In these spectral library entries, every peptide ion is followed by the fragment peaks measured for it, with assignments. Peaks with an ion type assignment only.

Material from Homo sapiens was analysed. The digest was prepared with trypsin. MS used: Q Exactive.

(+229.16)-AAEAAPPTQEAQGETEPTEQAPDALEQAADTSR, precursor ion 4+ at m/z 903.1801
158.092	4	y1-NH3
171.112	8	int. PT-CO
175.118	15	y1
181.097	9	int. PT-H2O
185.091	5	int. PD-CO
187.070	3	int. GE
199.107	8	int. PT
200.102	5	int. AQ
212.102	2	int. TQ-H2O
213.086	16	int. PD
227.102	2	int. EP
230.113	2	int. TQ
230.170	8	cleaved tag
231.096	5	int. ET
240.097	8	int. QE-H2O
258.108	7	int. QE
262.150	3	y2
270.107	4	int. GET-H2O
278.149	5	int. PPT-H2O
284.123	17	int. APD
288.118	2	int. GET
296.159	4	int. PPT
301.206	4	b1
310.138	10	int. TEP-H2O
311.132	2	int. QEA-H2O
327.164	3	int. PTQ
328.148	4	int. TEP
329.144	3	int. QEA
363.197	18	y3
372.243	7	b2
397.208	4	int. PDAL
424.218	8	int. PPTQ
456.205	11	int. PTQE
473.290	3	a3
478.225	5	y4
501.285	28	b3
526.251	2	int. PDALE
527.245	4	int. PTQEA
544.328	3	a4
549.261	7	y5
553.260	14	int. PPTQE
572.322	50	b4
615.365	9	a5
620.299	10	y6
624.296	6	int. PPTQEA
643.359	100	b5
731.333	4	y7-NH3
740.411	3	b6
748.355	9	y7
877.397	14	y8
990.486	6	y9
1061.520	13	y10
1066.572	3	b9
1176.546	5	y11
1195.610	3	b10
1255.585	4	y12-H2O
1273.599	30	y12
1344.636	6	y13
ID confidence: 0.99

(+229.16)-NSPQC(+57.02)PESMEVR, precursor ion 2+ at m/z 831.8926
112.086	5	imm R-NH3
133.043	4	imm C(cam)
158.092	18	y1-NH3
175.119	43	y1
191.084	4	int. SM-CO
199.107	5	int. PE-CO
219.079	3	int. SM
226.118	11	int. PQ
227.102	14	int. PE
230.170	100	cleaved tag
257.160	9	y2-NH3
274.187	45	y2
296.123	8	int. PES-H2O
314.134	10	int. PES
316.218	20	a1
344.213	40	b1
348.122	4	int. ESM
386.149	11	int. PQC(+57.02)
386.204	3	y3-NH3
387.132	5	int. C(+57.02)PE
403.228	3	y3
403.250	29	a2
413.234	4	b2-H2O
431.245	32	b2
474.164	4	int. C(+57.02)PES
574.218	5	int. PESME
604.275	3	y5-NH3
621.303	21	y5
628.361	8	a4
656.355	22	b4
673.288	4	int. PESMEV
788.390	18	a5
799.359	6	b5-NH3
816.385	22	b5
823.375	4	p-NH3^2
847.395	19	y7
990.397	3	y8-NH3
1007.433	11	y8
1042.475	4	b7
1129.511	6	b8
1215.510	3	y10-NH3
1232.539	27	y10
1319.571	9	y11
1389.594	4	b10
ID confidence: 0.99

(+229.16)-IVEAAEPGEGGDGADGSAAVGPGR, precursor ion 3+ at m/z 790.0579
112.086	6	imm R-NH3
158.092	12	y1-NH3
175.118	68	y1
212.102	4	int. GPG
226.081	5	int. GEG-H2O
230.169	100	cleaved tag
244.092	11	int. GEG
284.123	8	int. EPG
312.165	5	y3-NH3
315.258	20	a1
343.253	34	b1
369.188	9	y4-NH3
386.213	14	y4
442.322	9	b2
485.282	6	y5
543.369	4	a3
571.363	21	b3
642.400	27	b4
685.445	4	a5
713.437	24	b5
771.409	19	y9
842.479	20	b6
886.437	9	y10
939.533	4	b7
1014.493	7	y12
1111.506	4	y13-H2O
ID confidence: 0.99